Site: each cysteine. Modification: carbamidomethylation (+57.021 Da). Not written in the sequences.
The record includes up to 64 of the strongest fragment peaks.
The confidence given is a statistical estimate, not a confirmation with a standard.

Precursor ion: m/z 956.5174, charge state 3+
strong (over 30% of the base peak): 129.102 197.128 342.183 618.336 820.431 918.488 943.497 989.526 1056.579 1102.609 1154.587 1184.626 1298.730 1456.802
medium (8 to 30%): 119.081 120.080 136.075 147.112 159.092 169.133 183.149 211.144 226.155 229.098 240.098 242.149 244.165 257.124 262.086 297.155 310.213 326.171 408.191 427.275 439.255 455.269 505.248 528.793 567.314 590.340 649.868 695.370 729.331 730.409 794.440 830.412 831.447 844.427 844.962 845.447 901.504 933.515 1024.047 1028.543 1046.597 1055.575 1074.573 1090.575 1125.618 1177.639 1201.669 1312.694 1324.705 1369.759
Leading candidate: LPMLYPEVIQQVSAPVIASTTQEKPK
Posterior probability: 85%
Alternative assignments: PLMLYPEVIQQVSAPVIASTTQEKPK (prob. 5%)
The peaks leave doubt about the order of one residue pair.
Mods: none
Theoretical neutral mass: 2866.5514 Da
Mass error: -7.3 ppm
Explained intensity: 69%
Bonds covered: 18 of 25
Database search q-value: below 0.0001
Source protein: Dual E2 ubiquitin-conjugating enzyme/E3 ubiquitin-protein ligase BIRC6 (Birc6, O88738)
Location: 4111-4136
Taxon: Mus musculus
Precursor neutral mass: 2866.530 Da
Order not shown by the fragments: L1-P2, P6-E7, S19-T20, T21-K24
Fragment annotation (best match): 129.102 [y1-H2O], 136.075 [immonium Y], 147.112 [y1], 169.133 [internal-PV-CO], 183.149 [a2], 197.128 [internal-PV], 211.144 [b2], 226.155 [y2-H2O], 229.098 [internal-PM], 242.149 [y4-H2O++], 244.165 [y2], 257.124 [internal-QQ], 310.213 [internal-PVI], 326.171 [internal-PEV], 342.183 [b3], 427.275 [a4], 439.255 [internal-PEVI], 455.269 [b4], 505.248 [internal-PMLY], 567.314 [internal-PEVIQ], 590.340 [a5], 618.336 [b5], 649.868 [y12++], 695.370 [internal-PEVIQQ], 730.409 [y6], 844.427 [b7], 918.488 [y8], 943.497 [b8], 989.526 [y9], 1056.579 [b9], 1102.609 [y10], 1125.618 [y21++], 1201.669 [y11], 1298.730 [y12], 1312.694 [b11], 1369.759 [y13], 1456.802 [y14]
Probably co-isolated: LAM(ox)QEFMILPVGASSFR (2+), giving 820.431 [y8], 933.515 [y9], 1046.597 [y10], 1177.639 [y11], 1324.705 [y12]

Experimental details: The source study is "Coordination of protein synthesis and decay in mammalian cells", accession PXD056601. In terms of species, the sample is from Mus musculus. The enzyme used for digestion was trypsin. The measurements used Orbitrap Exploris 480 as the mass spectrometer and HCD for fragmentation.